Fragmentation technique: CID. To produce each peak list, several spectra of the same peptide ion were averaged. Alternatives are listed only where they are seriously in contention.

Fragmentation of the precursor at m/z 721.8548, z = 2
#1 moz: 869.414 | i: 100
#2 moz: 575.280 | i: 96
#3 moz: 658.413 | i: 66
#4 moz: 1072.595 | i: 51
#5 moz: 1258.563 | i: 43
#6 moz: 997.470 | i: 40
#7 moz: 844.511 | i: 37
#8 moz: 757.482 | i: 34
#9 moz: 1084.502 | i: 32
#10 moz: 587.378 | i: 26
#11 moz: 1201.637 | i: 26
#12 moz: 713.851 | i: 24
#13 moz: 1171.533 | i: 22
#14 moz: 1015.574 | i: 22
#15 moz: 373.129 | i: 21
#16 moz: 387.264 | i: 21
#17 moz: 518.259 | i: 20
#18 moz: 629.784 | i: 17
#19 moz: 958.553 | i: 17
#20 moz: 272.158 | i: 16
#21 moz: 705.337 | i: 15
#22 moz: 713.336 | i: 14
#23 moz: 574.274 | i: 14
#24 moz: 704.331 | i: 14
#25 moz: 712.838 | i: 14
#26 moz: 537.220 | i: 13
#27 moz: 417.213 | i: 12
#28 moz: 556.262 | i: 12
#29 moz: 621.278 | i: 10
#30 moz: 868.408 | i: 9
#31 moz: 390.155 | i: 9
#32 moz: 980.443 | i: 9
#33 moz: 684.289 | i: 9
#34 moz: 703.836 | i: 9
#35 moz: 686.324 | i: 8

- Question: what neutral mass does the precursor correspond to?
  The expression (m/z − 1.00728) × 2 evaluates to 1441.695 Da.

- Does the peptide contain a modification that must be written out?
  No, nothing to report.

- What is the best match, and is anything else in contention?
  1. AISSSQFFGTQNR, probability 99%

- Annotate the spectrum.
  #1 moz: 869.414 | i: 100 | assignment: y7
#2 moz: 575.280 | i: 96 | assignment: y5
#3 moz: 658.413 | i: 66 | assignment: unknown
#4 moz: 1072.595 | i: 51 | assignment: unknown
#5 moz: 1258.563 | i: 43 | assignment: y11
#6 moz: 997.470 | i: 40 | assignment: y8
#7 moz: 844.511 | i: 37 | assignment: unknown
#8 moz: 757.482 | i: 34 | assignment: unknown
#9 moz: 1084.502 | i: 32 | assignment: y9
#10 moz: 587.378 | i: 26 | assignment: unknown
#11 moz: 1201.637 | i: 26 | assignment: unknown
#12 moz: 713.851 | i: 24 | assignment: unknown
#13 moz: 1171.533 | i: 22 | assignment: y10
#14 moz: 1015.574 | i: 22 | assignment: unknown
#15 moz: 373.129 | i: 21 | assignment: unknown
#16 moz: 387.264 | i: 21 | assignment: unknown
#17 moz: 518.259 | i: 20 | assignment: y4
#18 moz: 629.784 | i: 17 | assignment: y11^2
#19 moz: 958.553 | i: 17 | assignment: unknown
#20 moz: 272.158 | i: 16 | assignment: b3
#21 moz: 705.337 | i: 15 | assignment: unknown
#22 moz: 713.336 | i: 14 | assignment: prec-NH3^2
#23 moz: 574.274 | i: 14 | assignment: b6
#24 moz: 704.331 | i: 14 | assignment: unknown
#25 moz: 712.838 | i: 14 | assignment: prec-H2O^2
#26 moz: 537.220 | i: 13 | assignment: unknown
#27 moz: 417.213 | i: 12 | assignment: y3
#28 moz: 556.262 | i: 12 | assignment: b6-H2O
#29 moz: 621.278 | i: 10 | assignment: y11-NH3^2
#30 moz: 868.408 | i: 9 | assignment: b8
#31 moz: 390.155 | i: 9 | assignment: internal SSSQ
#32 moz: 980.443 | i: 9 | assignment: y8-NH3
#33 moz: 684.289 | i: 9 | assignment: unknown
#34 moz: 703.836 | i: 9 | assignment: unknown
#35 moz: 686.324 | i: 8 | assignment: y12^2

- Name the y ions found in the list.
  y3, y4, y5, y7, y8, y9, y10, y11 and y12.